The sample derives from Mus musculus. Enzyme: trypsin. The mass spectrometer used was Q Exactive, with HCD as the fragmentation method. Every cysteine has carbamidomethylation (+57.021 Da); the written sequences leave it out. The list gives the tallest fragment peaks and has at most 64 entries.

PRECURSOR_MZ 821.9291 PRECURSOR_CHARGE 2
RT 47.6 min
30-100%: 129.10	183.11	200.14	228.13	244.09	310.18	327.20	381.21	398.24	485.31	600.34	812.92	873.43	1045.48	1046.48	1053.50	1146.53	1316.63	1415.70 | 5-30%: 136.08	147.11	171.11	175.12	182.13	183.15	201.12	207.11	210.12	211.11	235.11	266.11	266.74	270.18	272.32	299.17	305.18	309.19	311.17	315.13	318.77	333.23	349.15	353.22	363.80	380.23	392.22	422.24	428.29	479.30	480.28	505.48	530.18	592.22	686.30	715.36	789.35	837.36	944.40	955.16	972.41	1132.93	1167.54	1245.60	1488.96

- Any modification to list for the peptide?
  Yes: deamidation on N11.

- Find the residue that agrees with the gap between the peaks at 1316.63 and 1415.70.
  The interval measures 99.07 and matches valine (V), residue mass 99.07.

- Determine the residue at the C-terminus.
  The residue is lysine (K).

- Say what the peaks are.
  y1-H2O	129.10
y1	147.11
internal VA	171.11
internal VT-H2O	183.11
a2	200.14
internal VT	201.12
b2-H2O	210.12
b2-NH3	211.11
b2	228.13
internal VVA	270.18
b3-H2O	309.19
b3-NH3	310.18
b3	327.20
b4-H2O	380.23
b4-NH3	381.21
b4	398.24
y4	428.29
b5-H2O	479.30
y5	485.31
y6	600.34
y7	715.36
precursor-H2O²⁺	812.92
y9	873.43
y11	1045.48
y12	1146.53
y13	1245.60
y14	1316.63
y15	1415.70

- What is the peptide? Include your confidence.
  1) QVVAVTGDGTN[+0.9840]DGPALK | 0.98